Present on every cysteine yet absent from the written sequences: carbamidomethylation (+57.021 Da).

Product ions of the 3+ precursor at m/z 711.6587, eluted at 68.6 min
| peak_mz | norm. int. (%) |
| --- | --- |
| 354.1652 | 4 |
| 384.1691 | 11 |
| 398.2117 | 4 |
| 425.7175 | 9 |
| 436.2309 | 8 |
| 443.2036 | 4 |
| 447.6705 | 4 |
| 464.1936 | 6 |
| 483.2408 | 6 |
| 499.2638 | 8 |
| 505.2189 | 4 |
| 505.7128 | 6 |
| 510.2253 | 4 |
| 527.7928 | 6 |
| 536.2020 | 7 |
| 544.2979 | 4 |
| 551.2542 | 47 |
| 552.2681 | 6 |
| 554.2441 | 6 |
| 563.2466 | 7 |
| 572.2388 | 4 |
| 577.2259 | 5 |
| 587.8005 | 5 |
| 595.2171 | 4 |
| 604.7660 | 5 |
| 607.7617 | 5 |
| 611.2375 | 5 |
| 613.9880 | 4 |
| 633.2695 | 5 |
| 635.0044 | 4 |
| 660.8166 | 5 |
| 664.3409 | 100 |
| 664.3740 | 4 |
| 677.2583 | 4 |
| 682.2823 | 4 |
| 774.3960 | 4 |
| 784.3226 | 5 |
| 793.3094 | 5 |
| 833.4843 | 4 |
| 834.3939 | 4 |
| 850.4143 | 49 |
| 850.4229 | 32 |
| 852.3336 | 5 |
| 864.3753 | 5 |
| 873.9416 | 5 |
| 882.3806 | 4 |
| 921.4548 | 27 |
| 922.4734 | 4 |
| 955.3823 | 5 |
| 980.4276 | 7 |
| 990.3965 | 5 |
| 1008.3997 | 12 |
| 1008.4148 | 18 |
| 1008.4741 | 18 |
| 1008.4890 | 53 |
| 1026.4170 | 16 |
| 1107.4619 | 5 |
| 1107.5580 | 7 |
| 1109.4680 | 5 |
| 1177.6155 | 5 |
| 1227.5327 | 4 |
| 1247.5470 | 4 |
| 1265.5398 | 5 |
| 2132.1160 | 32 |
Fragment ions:
y_3 +FNR 436.2309
y_4 +D 551.2542
y_5 +I 664.3409
y_6 +W 850.4229
y_6 2+ 425.7175
y_7 +A 921.4548
y_8 +S 1008.4890
y_9 +V 1107.5580
b_9 955.3823
b_10 +A 1026.4170
b_4-H2O 384.1691
b_10-H2O 1008.3997
b_11-H2O 1107.4619
b_13-H2O 1265.5398
Assignment: GWTGSTYSDAVSAWIDFNR
P(correct): 0.90
Modified residues: none; Chemical formula: C96H133N25O31; Precursor error: -2.7 ppm; Backbone bonds with an ion: 8 of 18; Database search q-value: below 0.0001; Stretches of unproven order: G1-D9, F17-R19

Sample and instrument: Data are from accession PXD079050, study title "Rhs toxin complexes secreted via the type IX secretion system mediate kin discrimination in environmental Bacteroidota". Sample origin: Chryseobacterium nematophagum. Experimental condition: material: culture supernatant (secreted proteins); genotype: wild type; time: overnight culture; extract: TCA precipitation. The peptides result from digestion with trypsin. Tandem mass spectra were obtained on timsTOF HT.